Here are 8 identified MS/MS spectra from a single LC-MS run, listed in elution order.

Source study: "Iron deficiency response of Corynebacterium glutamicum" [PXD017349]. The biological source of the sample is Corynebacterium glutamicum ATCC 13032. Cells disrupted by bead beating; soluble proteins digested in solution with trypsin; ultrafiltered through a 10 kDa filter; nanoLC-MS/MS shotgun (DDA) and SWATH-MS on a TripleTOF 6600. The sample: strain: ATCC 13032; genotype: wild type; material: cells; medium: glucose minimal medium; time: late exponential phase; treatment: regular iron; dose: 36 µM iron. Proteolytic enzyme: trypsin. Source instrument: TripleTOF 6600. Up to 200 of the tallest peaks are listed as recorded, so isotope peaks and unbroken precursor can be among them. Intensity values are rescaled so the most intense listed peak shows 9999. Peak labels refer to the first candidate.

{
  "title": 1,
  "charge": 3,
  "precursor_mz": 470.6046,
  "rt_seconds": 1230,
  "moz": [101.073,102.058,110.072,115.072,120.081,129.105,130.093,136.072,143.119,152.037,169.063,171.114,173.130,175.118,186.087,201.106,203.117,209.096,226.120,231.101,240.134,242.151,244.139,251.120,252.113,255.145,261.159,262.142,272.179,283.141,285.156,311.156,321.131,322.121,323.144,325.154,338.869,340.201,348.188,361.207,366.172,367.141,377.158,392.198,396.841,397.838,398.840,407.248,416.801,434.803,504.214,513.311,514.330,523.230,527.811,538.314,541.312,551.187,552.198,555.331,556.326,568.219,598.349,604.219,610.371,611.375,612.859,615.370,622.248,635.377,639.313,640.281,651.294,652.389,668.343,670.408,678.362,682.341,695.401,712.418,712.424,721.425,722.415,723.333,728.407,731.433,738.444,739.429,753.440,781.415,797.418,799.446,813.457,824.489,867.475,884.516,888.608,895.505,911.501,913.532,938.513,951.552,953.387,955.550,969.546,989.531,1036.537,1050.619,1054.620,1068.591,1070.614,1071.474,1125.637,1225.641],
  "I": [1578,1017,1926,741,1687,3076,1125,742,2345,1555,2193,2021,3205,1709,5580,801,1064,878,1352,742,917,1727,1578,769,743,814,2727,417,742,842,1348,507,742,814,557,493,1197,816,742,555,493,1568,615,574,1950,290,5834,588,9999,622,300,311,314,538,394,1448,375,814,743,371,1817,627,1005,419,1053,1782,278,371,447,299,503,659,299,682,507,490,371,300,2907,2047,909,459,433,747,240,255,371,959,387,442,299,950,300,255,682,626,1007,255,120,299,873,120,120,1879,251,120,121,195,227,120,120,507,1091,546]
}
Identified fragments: {"169.063": "b2-NH3", "175.118": "y1", "186.087": "b2", "285.156": "b3", "527.811": "y10++", "541.312": "y4-NH3", "598.349": "y5-NH3", "612.859": "y12++", "615.370": "y5", "695.401": "y6-NH3", "712.424": "y6", "813.457": "y7", "867.475": "y8-NH3", "884.516": "y8", "938.513": "y9-NH3", "955.550": "y9", "1054.620": "y10", "1125.637": "y11"}
Plausible peptides: {"GQVAVAATPGQVRR": 0.99}
Formula: C59H104N22O18
Calculated mass: 1408.7899 Da
Error: +1.5 ppm
Intensity explained: 20%
Precursor neutral mass: 1408.792 Da
Residues the ladder does not order: G1-Q2, G10-R13

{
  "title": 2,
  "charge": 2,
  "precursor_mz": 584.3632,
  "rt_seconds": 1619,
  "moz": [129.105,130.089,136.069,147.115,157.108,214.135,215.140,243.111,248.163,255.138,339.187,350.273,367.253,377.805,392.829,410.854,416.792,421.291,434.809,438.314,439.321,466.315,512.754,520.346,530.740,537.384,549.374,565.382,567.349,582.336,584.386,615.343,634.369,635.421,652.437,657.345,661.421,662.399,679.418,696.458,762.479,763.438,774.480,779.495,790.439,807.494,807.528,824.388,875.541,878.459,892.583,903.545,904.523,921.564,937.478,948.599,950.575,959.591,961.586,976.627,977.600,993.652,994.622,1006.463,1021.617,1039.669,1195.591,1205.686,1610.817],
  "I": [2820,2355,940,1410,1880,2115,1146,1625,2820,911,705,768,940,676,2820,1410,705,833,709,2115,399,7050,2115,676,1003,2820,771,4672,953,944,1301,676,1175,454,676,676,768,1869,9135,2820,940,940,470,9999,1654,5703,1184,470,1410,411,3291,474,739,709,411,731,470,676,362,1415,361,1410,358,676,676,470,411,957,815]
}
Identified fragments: {"130.089": "y1-NH3", "147.115": "y1", "248.163": "y2", "367.253": "b3", "466.315": "b4", "537.384": "a5", "565.382": "b5", "661.421": "b6-H2O", "662.399": "b6-NH3", "679.418": "b6", "779.495": "a7", "807.494": "b7", "903.545": "b8-NH3", "1021.617": "b9"}
Plausible peptides: {"RPIVVNQITK": 0.99}
Formula: C52H94N16O14
Calculated mass: 1166.7135 Da
Error: -1.5 ppm
Intensity explained: 46%
Precursor neutral mass: 1166.712 Da
Residues the ladder does not order: R1-I3

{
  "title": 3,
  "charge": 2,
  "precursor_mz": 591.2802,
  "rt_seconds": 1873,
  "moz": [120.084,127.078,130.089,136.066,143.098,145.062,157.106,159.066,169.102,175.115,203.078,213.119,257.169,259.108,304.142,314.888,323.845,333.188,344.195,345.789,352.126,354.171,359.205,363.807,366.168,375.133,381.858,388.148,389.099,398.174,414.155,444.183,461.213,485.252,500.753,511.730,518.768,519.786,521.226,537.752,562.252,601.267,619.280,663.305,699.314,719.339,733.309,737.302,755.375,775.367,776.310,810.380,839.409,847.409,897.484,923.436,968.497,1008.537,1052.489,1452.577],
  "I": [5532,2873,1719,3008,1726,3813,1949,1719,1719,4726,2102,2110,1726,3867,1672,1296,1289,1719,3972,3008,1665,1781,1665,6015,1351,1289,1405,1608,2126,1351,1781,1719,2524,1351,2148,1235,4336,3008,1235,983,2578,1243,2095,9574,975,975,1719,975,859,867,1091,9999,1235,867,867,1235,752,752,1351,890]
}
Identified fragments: {"120.084": "imm F", "145.062": "b2", "259.108": "b4", "354.171": "b5-H2O", "388.148": "int TGND", "444.183": "y4-NH3", "461.213": "y4", "562.252": "y5", "663.305": "y6", "810.380": "y7"}
Plausible peptides: {"SGGGLFTTGNDR": 0.99}
Formula: C48H76N16O19
Calculated mass: 1180.5473 Da
Error: -1.2 ppm
Intensity explained: 32%
Precursor neutral mass: 1180.546 Da
Residues the ladder does not order: S1-G2, G9-R12

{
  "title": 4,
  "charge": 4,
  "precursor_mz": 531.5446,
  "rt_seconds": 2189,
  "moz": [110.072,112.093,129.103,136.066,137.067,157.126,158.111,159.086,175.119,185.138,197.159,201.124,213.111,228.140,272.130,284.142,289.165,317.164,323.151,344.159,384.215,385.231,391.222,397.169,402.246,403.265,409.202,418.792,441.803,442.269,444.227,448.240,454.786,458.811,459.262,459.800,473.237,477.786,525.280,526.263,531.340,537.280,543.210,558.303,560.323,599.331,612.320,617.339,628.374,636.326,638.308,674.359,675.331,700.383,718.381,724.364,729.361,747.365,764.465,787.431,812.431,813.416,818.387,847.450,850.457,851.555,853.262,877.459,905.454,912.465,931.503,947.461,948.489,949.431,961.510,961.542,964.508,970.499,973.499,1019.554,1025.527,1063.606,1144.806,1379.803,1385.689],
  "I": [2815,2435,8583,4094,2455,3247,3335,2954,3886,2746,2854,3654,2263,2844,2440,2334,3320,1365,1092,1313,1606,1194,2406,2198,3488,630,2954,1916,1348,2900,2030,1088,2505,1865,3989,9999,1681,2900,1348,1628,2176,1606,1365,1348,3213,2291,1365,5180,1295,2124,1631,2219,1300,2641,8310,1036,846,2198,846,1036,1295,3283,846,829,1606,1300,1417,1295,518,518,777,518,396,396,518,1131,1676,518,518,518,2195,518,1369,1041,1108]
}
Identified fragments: {"110.072": "imm H", "175.119": "y1", "272.130": "y3-NH3", "289.165": "y3", "402.246": "y4", "442.269": "b4", "459.262": "y5", "560.323": "y6", "599.331": "y7-H2O", "617.339": "y7", "700.383": "y8-H2O", "718.381": "y8", "961.510": "b9-NH3"}
Plausible peptides: {"KLAEKHGVDLNTVTGTGIGGR": 0.90}
Formula: C90H155N29O30
Calculated mass: 2122.1495 Da
Error: -0.1 ppm
Intensity explained: 25%
Precursor neutral mass: 2122.149 Da
Residues the ladder does not order: K1-E4, K5-V13

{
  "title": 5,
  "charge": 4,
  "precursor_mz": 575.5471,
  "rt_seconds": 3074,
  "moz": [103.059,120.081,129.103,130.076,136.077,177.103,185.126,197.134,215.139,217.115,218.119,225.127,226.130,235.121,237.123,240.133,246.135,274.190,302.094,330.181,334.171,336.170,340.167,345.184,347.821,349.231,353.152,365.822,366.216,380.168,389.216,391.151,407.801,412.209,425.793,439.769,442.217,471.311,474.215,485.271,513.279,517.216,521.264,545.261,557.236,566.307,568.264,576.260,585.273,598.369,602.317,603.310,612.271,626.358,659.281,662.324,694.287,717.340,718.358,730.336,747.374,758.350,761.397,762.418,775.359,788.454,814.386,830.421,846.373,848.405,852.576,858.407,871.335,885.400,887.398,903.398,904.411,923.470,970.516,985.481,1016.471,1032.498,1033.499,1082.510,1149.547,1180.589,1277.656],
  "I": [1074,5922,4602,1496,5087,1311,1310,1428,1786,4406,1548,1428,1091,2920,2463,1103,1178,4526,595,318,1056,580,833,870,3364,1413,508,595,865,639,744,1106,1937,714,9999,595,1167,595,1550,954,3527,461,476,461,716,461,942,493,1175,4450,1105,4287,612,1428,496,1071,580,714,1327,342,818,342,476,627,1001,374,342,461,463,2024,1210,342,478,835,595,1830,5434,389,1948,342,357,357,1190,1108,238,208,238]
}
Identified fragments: {"120.081": "b2-NH3++", "136.077": "imm Y", "274.190": "y2", "336.170": "int PHT", "389.216": "y3", "513.279": "b5", "598.369": "a6", "626.358": "b6", "730.336": "y7-NH3", "747.374": "y7", "848.405": "y8", "985.481": "y9", "1082.510": "y10", "1277.656": "y12-NH3"}
Plausible peptides: {"VREAGIYSEVIPHTATADDVR": 0.90}
Formula: C99H159N29O34
Calculated mass: 2298.1604 Da
Error: -0.5 ppm
Intensity explained: 25%
Precursor neutral mass: 2298.159 Da
Residues the ladder does not order: V1-G5, Y7-I11, A15-D18, V20-R21

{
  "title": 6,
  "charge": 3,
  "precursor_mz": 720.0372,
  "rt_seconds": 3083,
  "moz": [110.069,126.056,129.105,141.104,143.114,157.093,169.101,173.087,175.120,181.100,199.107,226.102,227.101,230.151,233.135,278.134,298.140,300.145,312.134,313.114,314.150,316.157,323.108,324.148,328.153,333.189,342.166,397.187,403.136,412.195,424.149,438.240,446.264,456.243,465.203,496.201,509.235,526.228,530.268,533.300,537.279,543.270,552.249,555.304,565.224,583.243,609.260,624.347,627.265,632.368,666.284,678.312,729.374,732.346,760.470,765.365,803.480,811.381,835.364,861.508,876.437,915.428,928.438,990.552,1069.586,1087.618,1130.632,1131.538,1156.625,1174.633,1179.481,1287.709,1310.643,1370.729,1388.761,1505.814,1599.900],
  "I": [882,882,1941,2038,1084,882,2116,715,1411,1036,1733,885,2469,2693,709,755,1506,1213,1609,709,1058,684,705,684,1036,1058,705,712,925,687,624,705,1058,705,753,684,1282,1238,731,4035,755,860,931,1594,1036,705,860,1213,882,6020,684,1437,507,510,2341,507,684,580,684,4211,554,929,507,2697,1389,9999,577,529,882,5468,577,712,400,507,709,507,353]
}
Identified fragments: {"175.120": "y1", "199.107": "int TP", "227.101": "b2-H2O", "298.140": "int PAE", "316.157": "y3-NH3", "324.148": "b3-H2O", "333.189": "y3", "342.166": "b3", "446.264": "y4", "456.243": "int PETK", "533.300": "y5", "627.265": "int PAENNT", "632.368": "y6", "760.470": "y7", "861.508": "y8", "990.552": "y9", "1069.586": "y10-H2O", "1087.618": "y10", "1156.625": "y11-H2O", "1174.633": "y11", "1287.709": "y12", "1370.729": "y13-H2O", "1388.761": "y13"}
Plausible peptides: {"(+42.01)-TTPAENNTLSPETKVSITGR": 0.99}
Formula: C90H152N26O35
Calculated mass: 2157.0913 Da
Error: -0.7 ppm
Intensity explained: 51%
Precursor neutral mass: 2157.090 Da
Residues the ladder does not order: T1-P3, A4-N7, T18-G19

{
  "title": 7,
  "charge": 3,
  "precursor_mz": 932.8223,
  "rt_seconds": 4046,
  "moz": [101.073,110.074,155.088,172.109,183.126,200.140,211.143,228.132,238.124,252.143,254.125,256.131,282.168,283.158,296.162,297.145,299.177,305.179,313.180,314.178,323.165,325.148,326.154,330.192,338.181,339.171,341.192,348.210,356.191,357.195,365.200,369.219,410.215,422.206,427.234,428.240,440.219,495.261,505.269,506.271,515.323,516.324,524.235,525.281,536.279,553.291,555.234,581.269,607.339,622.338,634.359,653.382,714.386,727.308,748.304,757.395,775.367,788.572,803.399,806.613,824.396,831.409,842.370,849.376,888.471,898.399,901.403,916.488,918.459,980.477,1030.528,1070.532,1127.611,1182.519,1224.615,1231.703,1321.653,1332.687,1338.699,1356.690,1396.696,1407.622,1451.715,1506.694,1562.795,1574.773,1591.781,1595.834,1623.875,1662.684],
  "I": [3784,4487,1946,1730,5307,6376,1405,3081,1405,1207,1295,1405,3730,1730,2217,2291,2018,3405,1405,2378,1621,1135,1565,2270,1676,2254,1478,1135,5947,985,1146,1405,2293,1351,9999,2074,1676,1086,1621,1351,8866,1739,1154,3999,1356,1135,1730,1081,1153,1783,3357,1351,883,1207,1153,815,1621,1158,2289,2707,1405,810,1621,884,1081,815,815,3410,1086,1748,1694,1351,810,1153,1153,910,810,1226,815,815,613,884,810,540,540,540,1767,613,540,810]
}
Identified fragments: {"101.073": "imm Q", "110.074": "imm H", "200.140": "a2", "228.132": "b2", "256.131": "int PTG", "296.162": "int PPT", "305.179": "y3", "338.181": "b3-H2O", "339.171": "b3-NH3", "356.191": "b3", "357.195": "b3 isotope", "427.234": "b4", "428.240": "b4 isotope", "440.219": "int PPTGS", "515.323": "y5", "516.324": "y5 isotope", "634.359": "y6-H2O", "916.488": "y17++", "1030.528": "y20-NH3++", "1127.611": "y11", "1224.615": "y12-NH3", "1332.687": "y26-H2O++"}
Plausible peptides: {"NLQAVPPTGSISYINNSTSSIHPIASK": 0.90}
Formula: C122H198N34O41
Calculated mass: 2795.4454 Da
Error: -0.1 ppm
Intensity explained: 42%
Precursor neutral mass: 2795.445 Da
Residues the ladder does not order: N1-L2, V5-S10, I11-N16, S17-H22, P23-I24, A25-K27

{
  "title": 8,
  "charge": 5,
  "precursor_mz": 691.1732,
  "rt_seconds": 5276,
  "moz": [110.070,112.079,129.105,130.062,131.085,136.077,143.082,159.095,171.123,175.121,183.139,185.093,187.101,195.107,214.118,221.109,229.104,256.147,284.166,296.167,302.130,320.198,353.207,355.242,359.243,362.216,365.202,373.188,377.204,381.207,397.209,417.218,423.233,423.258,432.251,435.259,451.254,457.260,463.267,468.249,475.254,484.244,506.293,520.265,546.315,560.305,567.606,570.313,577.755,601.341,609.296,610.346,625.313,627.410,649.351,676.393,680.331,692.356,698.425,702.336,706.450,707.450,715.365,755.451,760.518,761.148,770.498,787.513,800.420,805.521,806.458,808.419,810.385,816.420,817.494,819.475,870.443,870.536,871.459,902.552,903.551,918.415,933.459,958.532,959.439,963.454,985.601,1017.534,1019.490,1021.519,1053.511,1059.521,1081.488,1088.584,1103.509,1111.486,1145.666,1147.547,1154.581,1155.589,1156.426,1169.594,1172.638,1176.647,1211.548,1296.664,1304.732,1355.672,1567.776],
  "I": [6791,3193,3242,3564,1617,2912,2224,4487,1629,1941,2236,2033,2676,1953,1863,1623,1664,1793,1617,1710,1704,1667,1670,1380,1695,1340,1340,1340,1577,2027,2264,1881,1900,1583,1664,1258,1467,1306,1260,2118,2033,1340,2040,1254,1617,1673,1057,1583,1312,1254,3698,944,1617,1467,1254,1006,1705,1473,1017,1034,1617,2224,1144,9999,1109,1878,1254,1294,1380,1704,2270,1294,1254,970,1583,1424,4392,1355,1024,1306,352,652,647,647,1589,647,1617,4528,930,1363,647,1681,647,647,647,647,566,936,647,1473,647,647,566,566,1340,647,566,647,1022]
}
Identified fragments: {"110.070": "imm H", "175.121": "y1", "359.243": "y3", "676.393": "b19+++", "680.331": "y20+++", "698.425": "y6", "706.450": "b6", "755.451": "y7", "787.513": "b7-H2O", "805.521": "b7", "1017.534": "y9", "1154.581": "y10", "1567.776": "y15"}
Plausible peptides: {"KLIITHVPPWIDAEATVAAAAEHFDGPIELAR": 0.90}
Formula: C159H247N41O45
Calculated mass: 3450.8300 Da
Error: -0.1 ppm
Intensity explained: 19%
Precursor neutral mass: 3450.830 Da
Residues the ladder does not order: K1-H6, P8-D12, A13-V17, A20-E22, F24-D25, P27-E29, L30-A31